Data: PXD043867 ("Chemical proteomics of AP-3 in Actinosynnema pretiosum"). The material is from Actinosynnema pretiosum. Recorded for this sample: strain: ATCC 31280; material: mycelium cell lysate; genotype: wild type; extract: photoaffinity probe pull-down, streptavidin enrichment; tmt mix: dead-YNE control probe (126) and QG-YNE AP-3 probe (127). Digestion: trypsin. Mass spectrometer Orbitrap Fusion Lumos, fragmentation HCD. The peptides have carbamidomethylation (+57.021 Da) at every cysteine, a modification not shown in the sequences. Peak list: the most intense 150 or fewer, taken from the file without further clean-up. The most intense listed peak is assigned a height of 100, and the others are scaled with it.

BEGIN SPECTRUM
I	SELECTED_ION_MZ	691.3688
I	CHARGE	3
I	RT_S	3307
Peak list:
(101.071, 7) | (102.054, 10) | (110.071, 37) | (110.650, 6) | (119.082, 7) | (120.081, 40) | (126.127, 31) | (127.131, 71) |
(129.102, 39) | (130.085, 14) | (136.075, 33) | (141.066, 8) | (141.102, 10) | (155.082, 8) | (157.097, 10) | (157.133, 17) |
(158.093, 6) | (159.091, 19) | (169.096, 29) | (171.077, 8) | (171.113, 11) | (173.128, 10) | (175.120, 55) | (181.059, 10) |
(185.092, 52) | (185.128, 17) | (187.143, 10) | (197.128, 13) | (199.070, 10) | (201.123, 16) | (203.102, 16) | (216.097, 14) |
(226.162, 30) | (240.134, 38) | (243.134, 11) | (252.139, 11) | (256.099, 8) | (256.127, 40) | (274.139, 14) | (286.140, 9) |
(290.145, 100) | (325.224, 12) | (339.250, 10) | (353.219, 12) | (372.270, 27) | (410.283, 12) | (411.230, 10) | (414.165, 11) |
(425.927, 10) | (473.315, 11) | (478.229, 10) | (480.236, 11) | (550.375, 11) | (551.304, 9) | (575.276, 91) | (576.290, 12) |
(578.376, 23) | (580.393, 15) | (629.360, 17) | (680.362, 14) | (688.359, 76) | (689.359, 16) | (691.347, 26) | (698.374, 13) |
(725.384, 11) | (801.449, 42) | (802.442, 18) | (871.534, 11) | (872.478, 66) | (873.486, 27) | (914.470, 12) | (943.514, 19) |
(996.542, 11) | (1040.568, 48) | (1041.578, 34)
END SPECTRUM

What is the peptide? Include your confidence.
1. TTALESITTNPAAILGLDDR (99%)

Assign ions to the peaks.
mz,ion
102.054,immonium E
141.102,int(PA-CO)
157.133,int(AL-CO)
158.093,y1-NH3
169.096,int(PA)
171.113,int(LG)
173.128,int(SI-CO)
175.120,y1
185.092,b2-H2O
185.128,int(AL)
201.123,int(SI)
203.102,b2
216.097,int(TN)
240.134,int(PAA)
243.134,int(LE)
256.127,b3-H2O
274.139,b3
286.140,int(GLD)
290.145,y2
353.219,int(PAAI)
575.276,y5
688.359,y6
689.359,y6 13C
698.374,b7-H2O
801.449,y7
872.478,y8
873.486,y8 13C
943.514,y9
1040.568,y10
1041.578,y10 13C

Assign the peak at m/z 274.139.
Assignment for m/z 274.139: b3, i.e. the first 3 residues (TTA), charge 1+.

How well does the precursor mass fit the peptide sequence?
m/z calculated: 691.3672. Resulting error: +2.3 ppm.

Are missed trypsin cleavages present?
There are none.